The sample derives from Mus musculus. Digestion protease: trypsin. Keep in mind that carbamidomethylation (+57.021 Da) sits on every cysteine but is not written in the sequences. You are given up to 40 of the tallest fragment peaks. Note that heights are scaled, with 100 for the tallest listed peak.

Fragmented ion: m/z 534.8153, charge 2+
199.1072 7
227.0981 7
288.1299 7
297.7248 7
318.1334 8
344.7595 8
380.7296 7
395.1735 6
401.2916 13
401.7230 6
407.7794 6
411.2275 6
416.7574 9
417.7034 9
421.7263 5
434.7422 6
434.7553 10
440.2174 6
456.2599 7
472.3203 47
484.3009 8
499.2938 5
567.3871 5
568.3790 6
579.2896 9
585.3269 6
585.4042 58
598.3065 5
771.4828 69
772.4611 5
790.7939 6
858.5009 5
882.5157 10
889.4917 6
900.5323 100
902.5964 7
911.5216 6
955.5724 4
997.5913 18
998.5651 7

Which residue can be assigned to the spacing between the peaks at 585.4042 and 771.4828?
The interval measures 186.0786 and matches tryptophan (W), residue mass 186.0793.

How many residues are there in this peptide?
9 residues.

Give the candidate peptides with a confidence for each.
1) APEWLALIR 0.99

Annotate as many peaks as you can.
{"y3": 401.2916, "y4": 472.3203, "y8++": 499.2938, "y5-NH3": 568.3790, "b5-H2O": 579.2896, "y5": 585.4042, "y6": 771.4828, "y7-H2O": 882.5157, "y7": 900.5323, "y8": 997.5913}

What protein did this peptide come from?
Immunoglobulin heavy variable 7-4 (Ighv7-4, A0A0A6YXL5), residues 63 to 71 (not unique: other genes encoding it, 1).